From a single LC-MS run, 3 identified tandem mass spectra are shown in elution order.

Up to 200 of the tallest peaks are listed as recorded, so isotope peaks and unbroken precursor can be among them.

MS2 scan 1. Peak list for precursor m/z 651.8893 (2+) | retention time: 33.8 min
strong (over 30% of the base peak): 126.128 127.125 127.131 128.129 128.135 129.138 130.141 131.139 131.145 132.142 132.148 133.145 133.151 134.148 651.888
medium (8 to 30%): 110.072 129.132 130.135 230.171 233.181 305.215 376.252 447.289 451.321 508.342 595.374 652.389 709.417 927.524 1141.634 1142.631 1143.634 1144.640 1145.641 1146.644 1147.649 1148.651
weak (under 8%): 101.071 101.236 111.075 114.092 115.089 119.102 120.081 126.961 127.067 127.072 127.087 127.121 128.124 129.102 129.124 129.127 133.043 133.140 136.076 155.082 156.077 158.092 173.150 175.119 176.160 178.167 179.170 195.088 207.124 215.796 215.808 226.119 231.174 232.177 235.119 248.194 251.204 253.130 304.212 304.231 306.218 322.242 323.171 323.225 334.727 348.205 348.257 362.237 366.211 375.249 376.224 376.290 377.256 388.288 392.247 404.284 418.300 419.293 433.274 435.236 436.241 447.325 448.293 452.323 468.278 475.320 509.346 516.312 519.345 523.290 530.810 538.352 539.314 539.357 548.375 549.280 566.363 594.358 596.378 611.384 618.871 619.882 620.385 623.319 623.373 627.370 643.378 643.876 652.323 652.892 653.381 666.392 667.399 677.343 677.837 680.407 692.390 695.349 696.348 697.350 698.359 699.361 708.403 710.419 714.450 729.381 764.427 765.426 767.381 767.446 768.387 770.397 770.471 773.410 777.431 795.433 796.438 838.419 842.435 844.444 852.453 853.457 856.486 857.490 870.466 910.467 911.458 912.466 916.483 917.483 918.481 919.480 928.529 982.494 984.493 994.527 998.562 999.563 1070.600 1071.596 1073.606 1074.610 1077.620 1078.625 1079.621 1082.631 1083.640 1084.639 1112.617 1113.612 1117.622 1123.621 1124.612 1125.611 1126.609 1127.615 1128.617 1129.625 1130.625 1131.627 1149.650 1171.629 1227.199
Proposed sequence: (tmtpro)-AAFNSGK(tmtpro)
How sure: 0.99
Mods: a TMTpro tag on the N-terminus and a TMTpro tag on K7
Share of listed intensity explained: 79%
Interpreted peaks:
y1: 451.321
y2: 508.342
y3: 595.374
y4: 709.417
y5: 856.486
y6: 927.524
b1: 376.252
b2: 447.289
b3: 594.358
b4: 708.403
b5: 795.433
b6: 852.453
y4-NH3: 692.390
a1: 348.257
a2: 419.293
a3: 566.363
a4: 680.407
p-NH3++: 643.378
p++: 651.888
F immonium: 120.081
whole tag: 305.215
reporter ion: 126.128
reporter ion: 127.121
reporter ion: 127.125
reporter ion: 127.131
reporter ion: 128.124
reporter ion: 128.129
reporter ion: 128.135
reporter ion: 129.127
reporter ion: 129.132
reporter ion: 129.138
reporter ion: 130.135
reporter ion: 130.141
reporter ion: 131.139
reporter ion: 131.145
reporter ion: 132.142
reporter ion: 132.148
reporter ion: 133.140
reporter ion: 133.145
reporter ion: 133.151
reporter ion: 134.148
whole tag M+1: 306.218
b1 M+1: 377.256
b2 M+1: 448.293
y1 M+1: 452.323
y2 M+1: 509.346
y3 M+1: 596.378
p-NH3++ M+1: 643.876
p++ M+1: 652.389
p++ M+2: 652.892
y4 M+1: 710.419
b5 M+1: 796.438
b6 M+1: 853.457
y5 M+1: 857.490
y6 M+1: 928.529

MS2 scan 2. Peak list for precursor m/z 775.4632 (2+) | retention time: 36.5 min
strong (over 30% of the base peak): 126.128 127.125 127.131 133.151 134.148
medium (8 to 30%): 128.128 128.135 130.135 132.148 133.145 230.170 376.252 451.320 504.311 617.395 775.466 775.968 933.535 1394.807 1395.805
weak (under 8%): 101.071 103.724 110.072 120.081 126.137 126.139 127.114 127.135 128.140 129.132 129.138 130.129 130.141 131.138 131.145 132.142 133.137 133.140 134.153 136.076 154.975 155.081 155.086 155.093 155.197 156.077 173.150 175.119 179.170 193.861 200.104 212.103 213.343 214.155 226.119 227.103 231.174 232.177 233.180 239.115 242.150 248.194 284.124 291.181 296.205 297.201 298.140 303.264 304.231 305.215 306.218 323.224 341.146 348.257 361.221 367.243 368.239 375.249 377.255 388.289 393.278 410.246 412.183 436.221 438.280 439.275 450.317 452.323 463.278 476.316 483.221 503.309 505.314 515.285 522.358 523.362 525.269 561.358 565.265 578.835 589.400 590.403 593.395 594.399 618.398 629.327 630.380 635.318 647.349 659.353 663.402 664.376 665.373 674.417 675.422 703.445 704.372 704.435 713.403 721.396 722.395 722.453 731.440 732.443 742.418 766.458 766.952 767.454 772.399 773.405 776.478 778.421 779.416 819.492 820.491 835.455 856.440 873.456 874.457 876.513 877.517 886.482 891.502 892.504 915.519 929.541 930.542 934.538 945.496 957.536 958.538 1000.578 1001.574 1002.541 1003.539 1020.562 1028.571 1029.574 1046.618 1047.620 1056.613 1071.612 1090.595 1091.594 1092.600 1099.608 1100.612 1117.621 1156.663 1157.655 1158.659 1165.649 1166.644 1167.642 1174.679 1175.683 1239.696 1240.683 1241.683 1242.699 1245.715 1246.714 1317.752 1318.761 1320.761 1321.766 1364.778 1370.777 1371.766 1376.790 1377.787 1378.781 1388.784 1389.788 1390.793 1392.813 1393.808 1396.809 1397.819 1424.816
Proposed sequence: (tmtpro)-AQLGGPEAAK(tmtpro)
How sure: 0.99
Mods: a TMTpro tag on the N-terminus and a TMTpro tag on K10
Share of listed intensity explained: 83%
Interpreted peaks:
y1: 451.320
y2: 522.358
y3: 593.395
y5: 819.492
y5++: 410.246
y6: 876.513
y7: 933.535
y8: 1046.618
y9: 1174.679
b1: 376.252
b2: 504.311
b3: 617.395
b4: 674.417
b5: 731.440
b7: 957.536
b8: 1028.571
b9: 1099.608
y7-H2O: 915.519
y9-H2O: 1156.663
y9-NH3: 1157.655
y9-H2O++: 578.835
a1: 348.257
a2: 476.316
a3: 589.400
a5: 703.445
a7: 929.541
a8: 1000.578
a9: 1071.612
p-H2O++: 766.458
p-NH3++: 766.952
p++: 775.466
int GP: 155.081
int GGP: 212.103
int QL-CO: 214.155
int PE: 227.103
int QL: 242.150
int GPE: 284.124
int PEA: 298.140
int GGPE: 341.146
Q immonium: 101.071
whole tag: 305.215
reporter ion: 126.128
reporter ion: 126.137
reporter ion: 127.125
reporter ion: 127.131
reporter ion: 127.135
reporter ion: 128.128
reporter ion: 128.135
reporter ion: 128.140
reporter ion: 129.132
reporter ion: 129.138
reporter ion: 130.129
reporter ion: 130.135
reporter ion: 130.141
reporter ion: 131.138
reporter ion: 131.145
reporter ion: 132.142
reporter ion: 132.148
reporter ion: 133.137
reporter ion: 133.140
reporter ion: 133.145
reporter ion: 133.151
reporter ion: 134.148
reporter ion: 134.153
whole tag M+1: 306.218
b1 M+1: 377.255
y1 M+1: 452.323
b2 M+1: 505.314
y2 M+1: 523.362
a3 M+1: 590.403
y3 M+1: 594.399
b3 M+1: 618.398
b4 M+1: 675.422
b5 M+1: 732.443
p-NH3++ M+1: 767.454
p++ M+1: 775.968
y5 M+1: 820.491
y6 M+1: 877.517
a7 M+1: 930.542
y7 M+1: 934.538
b7 M+1: 958.538
a8 M+1: 1001.574
b8 M+1: 1029.574
y8 M+1: 1047.620
b9 M+1: 1100.612
y9-NH3 M+1: 1158.659
y9 M+1: 1175.683

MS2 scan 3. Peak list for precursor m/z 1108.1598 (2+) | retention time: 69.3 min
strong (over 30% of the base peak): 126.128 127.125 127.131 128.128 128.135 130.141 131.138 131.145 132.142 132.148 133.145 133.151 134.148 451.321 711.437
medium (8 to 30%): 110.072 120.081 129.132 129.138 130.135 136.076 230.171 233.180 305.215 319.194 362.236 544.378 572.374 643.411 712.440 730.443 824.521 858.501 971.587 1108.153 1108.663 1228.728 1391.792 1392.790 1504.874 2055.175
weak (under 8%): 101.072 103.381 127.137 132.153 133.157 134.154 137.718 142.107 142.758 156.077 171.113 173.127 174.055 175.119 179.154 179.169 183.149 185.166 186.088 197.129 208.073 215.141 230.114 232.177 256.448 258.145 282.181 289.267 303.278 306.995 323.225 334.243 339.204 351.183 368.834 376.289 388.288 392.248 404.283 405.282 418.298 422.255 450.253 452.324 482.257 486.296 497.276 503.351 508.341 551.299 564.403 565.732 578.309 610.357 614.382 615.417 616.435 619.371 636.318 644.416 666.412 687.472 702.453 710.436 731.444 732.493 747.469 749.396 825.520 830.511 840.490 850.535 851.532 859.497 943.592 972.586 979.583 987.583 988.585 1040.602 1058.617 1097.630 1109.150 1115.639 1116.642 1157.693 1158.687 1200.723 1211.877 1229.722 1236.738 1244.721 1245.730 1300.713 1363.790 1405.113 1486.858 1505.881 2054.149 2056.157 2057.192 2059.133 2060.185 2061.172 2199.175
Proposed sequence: (tmtpro)-GPLASQISGLYLPYK(tmtpro)
How sure: 0.99
Mods: a TMTpro tag on the N-terminus and a TMTpro tag on K15
Share of listed intensity explained: 82%
Interpreted peaks:
y1: 451.321
y2: 614.382
y3: 711.437
y4: 824.521
y5: 987.583
y7: 1157.693
y8: 1244.721
b1: 362.236
b3: 572.374
b4: 643.411
b5: 730.443
b6: 858.501
b7: 971.587
b8: 1058.617
b9: 1115.639
b10: 1228.728
b11: 1391.792
b12: 1504.874
b6-H2O: 840.490
b8-H2O: 1040.602
b9-H2O: 1097.630
b12-H2O: 1486.858
a1: 334.243
a3: 544.378
a4: 615.417
a5: 702.453
a6: 830.511
a7: 943.592
a10: 1200.723
a11: 1363.790
p++: 1108.153
int GL: 171.113
int ISG: 258.145
int PLA: 282.181
int PLASQ: 497.276
int PLASQI: 610.357
Q immonium: 101.072
Y immonium: 136.076
whole tag: 305.215
reporter ion: 126.128
reporter ion: 127.125
reporter ion: 127.131
reporter ion: 127.137
reporter ion: 128.128
reporter ion: 128.135
reporter ion: 129.132
reporter ion: 129.138
reporter ion: 130.135
reporter ion: 130.141
reporter ion: 131.138
reporter ion: 131.145
reporter ion: 132.142
reporter ion: 132.148
reporter ion: 132.153
reporter ion: 133.145
reporter ion: 133.151
reporter ion: 133.157
reporter ion: 134.148
reporter ion: 134.154
y1 M+1: 452.324
b4 M+1: 644.416
y3 M+1: 712.440
b5 M+1: 731.444
y4 M+1: 825.520
b7 M+1: 972.586
y5 M+1: 988.585
p++ M+1: 1108.663
b9 M+1: 1116.642
y7 M+1: 1158.687
b10 M+1: 1229.722
y8 M+1: 1245.730
b11 M+1: 1392.790
b12 M+1: 1505.881

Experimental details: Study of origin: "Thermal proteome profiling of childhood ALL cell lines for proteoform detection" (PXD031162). The origin of the sample is Homo sapiens. Conditions of this sample: material: cells; health: childhood B cell precursor acute lymphoblastic leukemia; extract: soluble protein after heat treatment; fraction: 55. Enzymatic digestion was performed using trypsin. How were the spectra acquired? On Q Exactive HF, using HCD.